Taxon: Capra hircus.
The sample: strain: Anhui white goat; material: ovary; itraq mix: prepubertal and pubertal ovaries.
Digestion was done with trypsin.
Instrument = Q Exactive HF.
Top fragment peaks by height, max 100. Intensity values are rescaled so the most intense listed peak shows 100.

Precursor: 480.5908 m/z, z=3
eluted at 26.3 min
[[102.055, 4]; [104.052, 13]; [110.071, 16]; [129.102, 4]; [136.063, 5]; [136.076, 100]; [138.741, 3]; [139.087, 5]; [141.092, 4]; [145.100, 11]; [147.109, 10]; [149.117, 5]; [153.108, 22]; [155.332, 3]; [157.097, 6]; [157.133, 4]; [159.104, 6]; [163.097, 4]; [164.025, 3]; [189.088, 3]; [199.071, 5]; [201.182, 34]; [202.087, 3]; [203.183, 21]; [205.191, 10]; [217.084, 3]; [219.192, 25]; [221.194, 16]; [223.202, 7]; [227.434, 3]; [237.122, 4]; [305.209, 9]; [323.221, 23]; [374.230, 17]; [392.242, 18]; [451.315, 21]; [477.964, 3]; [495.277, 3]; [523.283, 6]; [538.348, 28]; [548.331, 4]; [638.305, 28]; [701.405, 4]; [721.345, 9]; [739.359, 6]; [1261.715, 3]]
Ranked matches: {"(+304.21)-SMDTYSK(+304.21)": "almost certain, 99%"}
Mods: an iTRAQ 8-plex tag on the N-terminus and an iTRAQ 8-plex tag on K7
Elemental formula: C48[13C]14H102N14[15N]2O20S
Mass error: -5.7 ppm
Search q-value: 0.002
Annotation:
- immonium Y, 136.08
- b(3), 638.31
- y(2), 538.35
- y(1), 451.32
- b(1), 392.24
- immonium M, 104.05
- b(4)-H2O, 721.35
- whole tag, 305.21
- b(4), 739.36
- b(2), 523.28
- y(3), 701.41